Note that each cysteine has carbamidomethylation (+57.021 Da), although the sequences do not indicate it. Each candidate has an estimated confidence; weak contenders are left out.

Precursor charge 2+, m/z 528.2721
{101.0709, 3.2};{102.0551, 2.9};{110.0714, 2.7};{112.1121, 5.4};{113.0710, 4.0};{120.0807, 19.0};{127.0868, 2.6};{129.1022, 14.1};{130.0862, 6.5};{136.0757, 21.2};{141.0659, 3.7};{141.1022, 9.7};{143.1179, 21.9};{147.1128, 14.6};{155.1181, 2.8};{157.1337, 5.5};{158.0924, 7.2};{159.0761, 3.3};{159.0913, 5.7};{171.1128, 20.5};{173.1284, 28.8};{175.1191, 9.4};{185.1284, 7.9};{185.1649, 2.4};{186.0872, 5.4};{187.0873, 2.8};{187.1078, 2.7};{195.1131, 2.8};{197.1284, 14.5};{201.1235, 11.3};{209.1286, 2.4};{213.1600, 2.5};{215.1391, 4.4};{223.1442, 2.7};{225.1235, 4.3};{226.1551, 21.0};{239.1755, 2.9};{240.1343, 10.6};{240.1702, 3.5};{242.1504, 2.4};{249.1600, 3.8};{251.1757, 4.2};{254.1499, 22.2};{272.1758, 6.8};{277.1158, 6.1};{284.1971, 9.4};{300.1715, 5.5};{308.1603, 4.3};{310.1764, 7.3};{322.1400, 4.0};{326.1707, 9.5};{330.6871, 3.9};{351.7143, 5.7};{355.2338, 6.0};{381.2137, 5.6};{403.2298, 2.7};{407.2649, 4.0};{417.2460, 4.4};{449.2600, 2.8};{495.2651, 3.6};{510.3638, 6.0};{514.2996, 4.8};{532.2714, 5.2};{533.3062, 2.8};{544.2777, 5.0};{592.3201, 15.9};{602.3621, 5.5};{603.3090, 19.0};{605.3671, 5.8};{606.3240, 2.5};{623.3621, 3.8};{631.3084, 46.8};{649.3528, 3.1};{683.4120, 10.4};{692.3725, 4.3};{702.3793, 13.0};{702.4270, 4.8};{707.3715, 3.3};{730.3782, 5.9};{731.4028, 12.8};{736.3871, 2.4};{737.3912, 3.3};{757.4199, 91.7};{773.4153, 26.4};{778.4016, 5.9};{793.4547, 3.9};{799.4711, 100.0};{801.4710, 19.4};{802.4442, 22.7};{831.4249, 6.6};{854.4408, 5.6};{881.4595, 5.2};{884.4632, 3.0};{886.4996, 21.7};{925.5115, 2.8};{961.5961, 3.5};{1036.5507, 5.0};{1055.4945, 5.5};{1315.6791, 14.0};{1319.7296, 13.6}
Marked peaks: y5 (631.3084), Imm-Y (136.0757), y1 (147.1128), a2 (197.1284), y1-H2O (129.1022), b3 (326.1707), y2 (310.1764), y7 (831.4249), y1-NH3 (130.0862), y6 (730.3782), y3 (381.2137), y4 (544.2777), b2 (225.1235), b3-H2O (308.1603), Imm-Q (101.0709)
Interpretation: (pyro)-QITVSYAYK [confident, 99%]
Chemical formula: C50H74N10O15; Calculated monoisotopic mass: 1054.5335 Da; Precursor mass error: -3.7 ppm; Backbone bonds with an ion: 7 of 8; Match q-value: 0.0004; Neutral mass: 1054.530 Da; Order taken from the database: Q1-I2

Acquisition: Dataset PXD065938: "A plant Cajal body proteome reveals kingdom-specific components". The sample was prepared from Nicotiana benthamiana. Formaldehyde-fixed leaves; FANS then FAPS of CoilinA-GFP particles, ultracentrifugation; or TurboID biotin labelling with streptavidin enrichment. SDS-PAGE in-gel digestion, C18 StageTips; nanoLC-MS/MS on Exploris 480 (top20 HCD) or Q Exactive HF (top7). Recorded for this sample: material: leaf nuclear fractions and isolated Cajal bodies; extract: fluorescence-activated sorted nuclei and particles, crosslink reversed; method: label-free, Orbitrap Exploris 480, top20 HCD; pooled peak list. Digestion: trypsin. Note that fragments of known charge are reported as if singly charged.